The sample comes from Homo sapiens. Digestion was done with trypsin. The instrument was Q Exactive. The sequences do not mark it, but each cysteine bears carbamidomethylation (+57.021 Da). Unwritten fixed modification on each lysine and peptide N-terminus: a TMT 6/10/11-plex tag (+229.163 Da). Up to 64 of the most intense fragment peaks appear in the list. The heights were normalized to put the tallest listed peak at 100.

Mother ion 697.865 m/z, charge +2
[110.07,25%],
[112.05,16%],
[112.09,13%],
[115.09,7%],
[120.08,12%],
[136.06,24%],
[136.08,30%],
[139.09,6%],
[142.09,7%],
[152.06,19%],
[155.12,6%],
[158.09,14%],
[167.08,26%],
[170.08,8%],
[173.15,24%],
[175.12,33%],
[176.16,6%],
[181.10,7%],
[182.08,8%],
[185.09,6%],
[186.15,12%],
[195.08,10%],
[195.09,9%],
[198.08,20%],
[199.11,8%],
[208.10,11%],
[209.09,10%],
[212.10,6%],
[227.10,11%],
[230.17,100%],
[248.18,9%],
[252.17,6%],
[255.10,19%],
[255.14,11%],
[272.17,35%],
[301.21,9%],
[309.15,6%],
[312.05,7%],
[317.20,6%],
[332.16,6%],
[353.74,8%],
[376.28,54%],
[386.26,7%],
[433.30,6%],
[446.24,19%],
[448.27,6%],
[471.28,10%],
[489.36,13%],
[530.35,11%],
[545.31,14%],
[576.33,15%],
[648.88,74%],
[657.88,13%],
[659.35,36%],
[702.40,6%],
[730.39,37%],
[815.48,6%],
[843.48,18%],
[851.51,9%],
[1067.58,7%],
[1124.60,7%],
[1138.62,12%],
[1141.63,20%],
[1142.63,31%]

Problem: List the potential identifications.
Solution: SEVNAILS(ph)PR
Probability correct: 0.99

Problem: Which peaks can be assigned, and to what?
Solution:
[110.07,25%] ?,
[112.05,16%] ?,
[112.09,13%] immonium R-NH3,
[115.09,7%] ?,
[120.08,12%] ?,
[136.06,24%] ?,
[136.08,30%] ?,
[139.09,6%] ?,
[142.09,7%] ?,
[152.06,19%] ?,
[155.12,6%] ?,
[158.09,14%] y1-NH3,
[167.08,26%] ?,
[170.08,8%] ?,
[173.15,24%] ?,
[175.12,33%] y1,
[176.16,6%] ?,
[181.10,7%] ?,
[182.08,8%] ?,
[185.09,6%] ?,
[186.15,12%] ?,
[195.08,10%] ?,
[195.09,9%] ?,
[198.08,20%] ?,
[199.11,8%] ?,
[208.10,11%] ?,
[209.09,10%] ?,
[212.10,6%] ?,
[227.10,11%] ?,
[230.17,100%] cleaved tag,
[248.18,9%] ?,
[252.17,6%] ?,
[255.10,19%] ?,
[255.14,11%] y2-NH3,
[272.17,35%] y2,
[301.21,9%] ?,
[309.15,6%] ?,
[312.05,7%] ?,
[317.20,6%] b1,
[332.16,6%] ?,
[353.74,8%] ?,
[376.28,54%] ?,
[386.26,7%] ?,
[433.30,6%] ?,
[446.24,19%] b2,
[448.27,6%] ?,
[471.28,10%] ?,
[489.36,13%] ?,
[530.35,11%] ?,
[545.31,14%] b3,
[576.33,15%] ?,
[648.88,74%] parent-H3PO4++,
[657.88,13%] ?,
[659.35,36%] b4,
[702.40,6%] a5,
[730.39,37%] b5,
[815.48,6%] a6,
[843.48,18%] b6,
[851.51,9%] y8-H3PO4,
[1067.58,7%] ?,
[1124.60,7%] ?,
[1138.62,12%] ?,
[1141.63,20%] ?,
[1142.63,31%] ?

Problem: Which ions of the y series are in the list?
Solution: y1 and y2.

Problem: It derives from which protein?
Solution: Pumilio homolog 2 (PUM2, Q8TB72), residues 75 to 84.

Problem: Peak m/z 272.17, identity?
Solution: That peak, m/z 272.17, is y2: the last 2 residues (PR), charge 1+.

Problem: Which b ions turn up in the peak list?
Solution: b1, b2, b3, b4, b5 and b6.